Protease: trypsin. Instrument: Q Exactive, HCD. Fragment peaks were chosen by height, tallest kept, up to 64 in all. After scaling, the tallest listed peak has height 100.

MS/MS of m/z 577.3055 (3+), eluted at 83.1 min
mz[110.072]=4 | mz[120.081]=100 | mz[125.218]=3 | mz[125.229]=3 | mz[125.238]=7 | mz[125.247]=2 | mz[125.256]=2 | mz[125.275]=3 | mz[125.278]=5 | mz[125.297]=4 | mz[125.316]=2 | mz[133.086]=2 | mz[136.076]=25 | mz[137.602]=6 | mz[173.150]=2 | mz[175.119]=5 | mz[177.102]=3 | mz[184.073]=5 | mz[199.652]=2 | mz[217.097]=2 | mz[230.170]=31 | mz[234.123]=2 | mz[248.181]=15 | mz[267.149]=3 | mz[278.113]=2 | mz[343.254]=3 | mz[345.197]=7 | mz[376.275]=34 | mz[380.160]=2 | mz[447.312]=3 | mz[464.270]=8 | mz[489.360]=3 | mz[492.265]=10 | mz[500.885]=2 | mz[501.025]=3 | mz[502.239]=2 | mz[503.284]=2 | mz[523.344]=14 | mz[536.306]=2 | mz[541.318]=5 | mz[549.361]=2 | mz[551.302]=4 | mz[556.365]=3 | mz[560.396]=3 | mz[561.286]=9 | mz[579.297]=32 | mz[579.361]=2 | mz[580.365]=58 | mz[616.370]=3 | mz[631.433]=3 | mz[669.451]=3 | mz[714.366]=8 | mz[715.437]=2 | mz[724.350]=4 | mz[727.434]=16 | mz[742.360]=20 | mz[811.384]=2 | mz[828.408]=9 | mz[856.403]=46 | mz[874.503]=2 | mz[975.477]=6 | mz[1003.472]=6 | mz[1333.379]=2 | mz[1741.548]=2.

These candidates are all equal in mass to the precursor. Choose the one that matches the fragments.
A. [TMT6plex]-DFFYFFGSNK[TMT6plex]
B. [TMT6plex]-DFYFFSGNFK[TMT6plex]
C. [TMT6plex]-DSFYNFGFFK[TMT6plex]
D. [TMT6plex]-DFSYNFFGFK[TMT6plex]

Answer: D
The matched b and y ions number 3 for A, 4 for B, 9 for C and 11 for D.

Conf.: confident, 99%
Fragment annotation: 376.275 y1, 523.344 y2, 580.365 y3, 727.434 y4, 874.503 y5, 345.197 b1, 492.265 b2, 579.297 b3, 742.360 b4, 856.403 b5, 1003.472 b6, 561.286 b3-H2O, 724.350 b4-H2O, 464.270 a2, 551.302 a3, 714.366 a4, 828.408 a5, 975.477 a6, 278.113 internal YN, 120.081 immonium F, 136.076 immonium Y, 230.170 cleaved tag